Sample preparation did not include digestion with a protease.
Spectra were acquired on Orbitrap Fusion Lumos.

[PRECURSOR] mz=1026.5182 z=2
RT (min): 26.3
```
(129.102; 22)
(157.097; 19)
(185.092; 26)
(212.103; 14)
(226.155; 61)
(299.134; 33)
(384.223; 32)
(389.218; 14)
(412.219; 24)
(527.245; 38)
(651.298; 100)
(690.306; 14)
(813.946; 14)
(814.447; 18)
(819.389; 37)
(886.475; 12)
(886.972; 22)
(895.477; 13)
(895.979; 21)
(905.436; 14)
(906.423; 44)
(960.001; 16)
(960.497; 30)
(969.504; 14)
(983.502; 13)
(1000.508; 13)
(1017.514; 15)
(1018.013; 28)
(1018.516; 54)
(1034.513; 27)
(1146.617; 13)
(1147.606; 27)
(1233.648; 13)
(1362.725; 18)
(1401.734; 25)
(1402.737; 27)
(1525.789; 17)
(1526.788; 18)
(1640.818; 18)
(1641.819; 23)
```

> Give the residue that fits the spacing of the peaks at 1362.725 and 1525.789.
They sit 163.064 apart, and that matches tyrosine (Y) (residue mass 163.063).

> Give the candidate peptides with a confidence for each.
SPNIDYSKIKSPAPKYED
Conf.: near certain, 99%

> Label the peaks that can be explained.
157.097 (a(2)); 185.092 (b(2)); 212.103 (internal PN); 226.155 (internal PK); 299.134 (b(3)); 384.223 (a(4)); 389.218 (internal PKY); 412.219 (b(4)); 527.245 (b(5)); 651.298 (y(5)); 690.306 (b(6)); 813.946 (b(15)++); 814.447 (b(15)++ isotope); 819.389 (y(7)); 886.475 (b(16)-H2O++); 886.972 (b(16)-NH3++); 895.477 (b(16)++); 895.979 (b(16)++ isotope); 905.436 (b(8)); 906.423 (y(8)); 960.001 (b(17)++); 960.497 (b(17)++ isotope); 1000.508 (b(9)-H2O); 1017.514 (p-H2O++); 1018.013 (p-NH3++); 1018.516 (b(9)); 1034.513 (y(9)); 1146.617 (b(10)); 1147.606 (y(10)); 1233.648 (b(11)); 1362.725 (y(12)); 1401.734 (b(13)); 1402.737 (b(13) isotope); 1525.789 (y(13)); 1526.788 (y(13) isotope); 1640.818 (y(14)); 1641.819 (y(14) isotope)